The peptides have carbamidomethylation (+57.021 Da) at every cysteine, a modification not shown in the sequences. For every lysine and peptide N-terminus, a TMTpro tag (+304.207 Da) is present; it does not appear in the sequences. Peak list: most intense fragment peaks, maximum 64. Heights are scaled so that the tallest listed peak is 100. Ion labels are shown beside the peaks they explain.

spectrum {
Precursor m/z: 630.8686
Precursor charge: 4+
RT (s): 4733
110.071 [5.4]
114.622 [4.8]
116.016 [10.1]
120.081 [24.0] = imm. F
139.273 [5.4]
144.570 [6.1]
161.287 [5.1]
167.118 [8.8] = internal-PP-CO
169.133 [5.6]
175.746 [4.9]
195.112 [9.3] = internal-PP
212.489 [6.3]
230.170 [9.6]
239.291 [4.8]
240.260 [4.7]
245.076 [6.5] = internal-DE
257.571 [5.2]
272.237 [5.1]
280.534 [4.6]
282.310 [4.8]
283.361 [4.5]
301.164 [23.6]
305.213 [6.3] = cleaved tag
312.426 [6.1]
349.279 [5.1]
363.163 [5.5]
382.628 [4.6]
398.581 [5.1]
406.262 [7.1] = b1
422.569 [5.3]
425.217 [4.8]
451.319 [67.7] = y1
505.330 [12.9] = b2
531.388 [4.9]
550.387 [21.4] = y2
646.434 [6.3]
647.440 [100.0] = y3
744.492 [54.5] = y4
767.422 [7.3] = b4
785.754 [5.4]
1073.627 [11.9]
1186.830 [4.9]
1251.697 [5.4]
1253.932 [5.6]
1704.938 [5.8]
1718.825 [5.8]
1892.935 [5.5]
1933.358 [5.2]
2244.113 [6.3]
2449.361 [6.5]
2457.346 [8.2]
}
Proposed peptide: TVFDEAIRAVLCPPPVK
Confidence in the match: 0.90
Modifications: only the fixed ones
Monoisotopic mass: 2519.4431 Da
Precursor mass error: +0.9 ppm
Explained intensity: 57%
Bonds covered: 7 of 16
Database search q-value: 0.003
Precursor neutral mass: 2519.445 Da

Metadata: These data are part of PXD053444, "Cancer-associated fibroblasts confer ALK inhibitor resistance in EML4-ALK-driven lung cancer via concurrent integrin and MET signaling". The sample comes from Homo sapiens. Sample conditions: run type: fraction series; extract: whole proteome (no phospho-enrichment); tmt channels: vehicle (DMSO) or ALK inhibitor (AL1), monoculture or coculture with fibroblasts, 4 replicates each; fraction: 11. Digestion protease: trypsin. Peptides were fragmented with HCD and the spectra were recorded on Q Exactive.